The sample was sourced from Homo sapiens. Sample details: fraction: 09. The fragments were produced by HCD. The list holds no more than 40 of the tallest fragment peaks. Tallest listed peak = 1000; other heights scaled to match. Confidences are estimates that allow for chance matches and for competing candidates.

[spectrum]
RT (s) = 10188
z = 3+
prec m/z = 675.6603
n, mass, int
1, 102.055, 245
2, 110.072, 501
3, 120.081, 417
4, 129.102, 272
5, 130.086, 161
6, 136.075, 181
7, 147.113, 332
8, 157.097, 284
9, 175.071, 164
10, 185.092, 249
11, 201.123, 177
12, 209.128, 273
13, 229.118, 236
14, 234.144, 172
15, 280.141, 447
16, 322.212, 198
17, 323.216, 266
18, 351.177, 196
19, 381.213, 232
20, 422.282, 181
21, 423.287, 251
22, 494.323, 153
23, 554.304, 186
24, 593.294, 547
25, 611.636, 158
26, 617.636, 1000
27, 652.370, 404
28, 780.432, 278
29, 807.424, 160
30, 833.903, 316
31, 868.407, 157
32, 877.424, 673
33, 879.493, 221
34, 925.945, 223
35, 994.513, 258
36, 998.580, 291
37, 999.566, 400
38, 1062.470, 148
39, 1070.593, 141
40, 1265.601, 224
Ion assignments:
110.072	immonium H
120.081	immonium F
129.102	y_1-H2O
130.086	y_1-NH3
147.113	y_1
175.071	b_2
234.144	y_2
381.213	y_3
593.294	y_5
617.636	y_18+++
807.424	y_7
833.903	y_16++
868.407	y_17-H2O++
877.424	y_17++
925.945	y_18++
1265.601	y_11
Top candidate: SSPSGGSTVSFSHTLPDFSK
Assignment confidence: 0.90
Other candidates: n/a
Chemical formula: C88H133N23O32
Error: +5.1 ppm
Explained intensity: 49%
Bonds covered: 9 of 19
From protein: Tensin-1 (TNS1, Q9HBL0)
Residues: 1524-1543
Taxon: Homo sapiens
Precursor neutral mass: 2023.959 Da